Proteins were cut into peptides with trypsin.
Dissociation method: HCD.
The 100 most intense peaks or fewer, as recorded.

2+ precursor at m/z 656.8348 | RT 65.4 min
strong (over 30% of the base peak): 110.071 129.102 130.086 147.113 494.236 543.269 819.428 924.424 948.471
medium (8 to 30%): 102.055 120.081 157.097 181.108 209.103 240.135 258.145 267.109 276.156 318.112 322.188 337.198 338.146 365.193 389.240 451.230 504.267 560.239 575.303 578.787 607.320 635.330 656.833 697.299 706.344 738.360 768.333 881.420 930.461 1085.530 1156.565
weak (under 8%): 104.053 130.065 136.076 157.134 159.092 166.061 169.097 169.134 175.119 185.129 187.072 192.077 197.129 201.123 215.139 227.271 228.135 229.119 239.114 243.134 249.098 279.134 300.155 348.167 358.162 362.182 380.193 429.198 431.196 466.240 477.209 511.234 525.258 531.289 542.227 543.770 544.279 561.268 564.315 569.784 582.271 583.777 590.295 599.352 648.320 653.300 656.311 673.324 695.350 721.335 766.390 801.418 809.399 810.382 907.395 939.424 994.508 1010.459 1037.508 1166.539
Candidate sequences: {"(+43.01)-IAHELMADLEK": 0.85}
Molecular formula: C56H93N15O19S | Error: +4.4 ppm | Intensity explained: 79% | Cleavages seen: 10 of 10 | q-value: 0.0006
Fragment assignments: Imm-E (102.055) | Imm-M (104.053) | Imm-H (110.071) | a1 (129.102) | y1-NH3 (130.086) | y1 (147.113) | b1 (157.097) | AH-CO internal (181.108) | AD internal (187.072) | DL-CO internal (201.123) | AH internal (209.103) | EL-CO internal (215.139) | b2 (228.135) | DL internal (229.119) | HE-CO internal (239.114) | EL internal (243.134) | HE-H2O internal (249.098) | y2-H2O (258.145) | HE internal (267.109) | y2 (276.156) | ADL internal (300.155) | MAD internal (318.112) | a3 (337.198) | AHE internal (338.146) | DLE internal (358.162) | HEL-H2O internal (362.182) | b3 (365.193) | HEL internal (380.193) | y3 (389.240) | ADLE internal (429.198) | LMAD internal (431.196) | AHEL internal (451.230) | a4 (466.240) | b4 (494.236) | y4 (504.267) | HELM internal (511.234) | y9^2+ (543.269) | y9^2+ 13C (543.770) | y10-H2O^2+ (569.784) | y5 (575.303) | y10^2+ (578.787) | b10^2+ (583.777) | b5 (607.320) | parent-NH3^2+ (648.320) | parent^2+ (656.833) | y6 (706.344) | b6 (738.360) | y7-H2O (801.418) | b7 (809.399) | y7 (819.428) | b8 (924.424) | y8-H2O (930.461) | y8 (948.471) | b9 (1037.508) | y9 (1085.530) | y10 (1156.565)